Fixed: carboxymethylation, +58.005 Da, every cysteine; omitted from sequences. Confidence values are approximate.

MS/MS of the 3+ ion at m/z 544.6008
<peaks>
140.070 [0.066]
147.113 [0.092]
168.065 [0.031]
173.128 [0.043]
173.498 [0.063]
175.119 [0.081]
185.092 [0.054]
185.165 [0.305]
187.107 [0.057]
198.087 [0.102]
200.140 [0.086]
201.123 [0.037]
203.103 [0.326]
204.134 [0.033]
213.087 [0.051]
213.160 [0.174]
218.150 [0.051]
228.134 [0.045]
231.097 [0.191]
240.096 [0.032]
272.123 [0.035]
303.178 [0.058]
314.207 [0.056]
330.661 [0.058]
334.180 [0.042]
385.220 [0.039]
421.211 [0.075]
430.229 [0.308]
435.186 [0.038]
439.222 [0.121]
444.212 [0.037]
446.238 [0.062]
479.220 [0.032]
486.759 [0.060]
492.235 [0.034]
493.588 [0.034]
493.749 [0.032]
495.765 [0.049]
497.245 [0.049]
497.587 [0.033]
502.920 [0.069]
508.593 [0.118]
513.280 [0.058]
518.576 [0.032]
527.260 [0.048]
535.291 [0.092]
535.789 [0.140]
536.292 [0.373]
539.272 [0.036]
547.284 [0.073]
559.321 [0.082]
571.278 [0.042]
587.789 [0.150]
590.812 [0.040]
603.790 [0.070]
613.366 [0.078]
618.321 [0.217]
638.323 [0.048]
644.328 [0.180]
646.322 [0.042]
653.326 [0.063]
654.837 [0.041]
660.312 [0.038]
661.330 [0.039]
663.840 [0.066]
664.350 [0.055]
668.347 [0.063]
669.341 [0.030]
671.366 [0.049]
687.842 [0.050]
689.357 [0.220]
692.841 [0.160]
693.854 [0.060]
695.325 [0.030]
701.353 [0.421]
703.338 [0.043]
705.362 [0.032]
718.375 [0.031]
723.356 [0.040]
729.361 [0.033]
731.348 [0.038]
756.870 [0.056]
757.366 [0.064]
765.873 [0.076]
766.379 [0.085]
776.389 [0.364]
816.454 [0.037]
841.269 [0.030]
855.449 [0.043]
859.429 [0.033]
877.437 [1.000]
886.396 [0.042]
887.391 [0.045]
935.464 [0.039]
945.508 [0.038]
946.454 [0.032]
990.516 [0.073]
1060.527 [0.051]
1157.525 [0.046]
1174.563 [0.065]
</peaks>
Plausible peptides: {"TENLNDEEKLNNAK": 0.99}
Elemental formula: C66H110N20O28
Explained intensity: 26%
Cleavages seen: 11 of 13
Stretches of unproven order: E8-K9
Peak identities: 147.11 = y1, 200.14 = y2-H2O, 201.12 = y2-NH3, 203.10 = a2, 213.09 = b2-H2O, 218.15 = y2, 231.10 = b2, 446.24 = y4, 559.32 = y5, 587.79 = y10 2+, 644.33 = y11 2+, 692.84 = y12-NH3 2+, 701.35 = y12 2+, 756.87 = y13-H2O 2+, 757.37 = y13-NH3 2+, 765.87 = y13 2+, 766.38 = y13 2+ iso1, 816.45 = y7, 945.51 = y8, 1060.53 = y9, 1174.56 = y10

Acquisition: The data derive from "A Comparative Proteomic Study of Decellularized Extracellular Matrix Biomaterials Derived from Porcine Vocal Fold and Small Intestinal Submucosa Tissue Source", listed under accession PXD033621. Species of origin: Sus scrofa. Recorded for this sample: material: vocal fold; treatment: native (not decellularized). The proteins had been digested by trypsin. The mass spectrometer was Orbitrap Fusion.